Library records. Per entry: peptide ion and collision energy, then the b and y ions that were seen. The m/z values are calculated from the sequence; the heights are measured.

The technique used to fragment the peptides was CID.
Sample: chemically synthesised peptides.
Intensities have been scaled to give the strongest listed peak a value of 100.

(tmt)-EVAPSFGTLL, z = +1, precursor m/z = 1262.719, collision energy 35
[
359.213   12% b1
458.281   44% b2
529.318   100% b3
550.324   2% y5
626.371   7% b4
713.403   20% b5
734.408   27% y7
805.445   9% y8
860.472   26% b6
917.493   16% b7
1018.541   32% b8
1131.625   28% b9
]

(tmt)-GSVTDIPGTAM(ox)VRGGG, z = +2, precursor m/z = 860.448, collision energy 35
[
689.367   100% b5
802.451   32% b6
918.446   21% y10
1031.530   42% y11
]

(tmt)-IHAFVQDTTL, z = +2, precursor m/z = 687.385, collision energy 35
[
233.150   3% y2
334.197   2% y3
343.254   8% b1
399.247   8% b5^2
449.224   5% y4
463.276   35% b6^2
480.313   13% b2
520.790   100% b7^2
551.350   20% b3
571.314   85% b8^2
577.283   17% y5
621.838   57% b9^2
676.351   5% y6
698.419   27% b4
797.487   60% b5
823.420   3% y7
894.457   3% y8
925.546   25% b6
1031.516   5% y9
1040.573   15% b7
1141.620   5% b8
]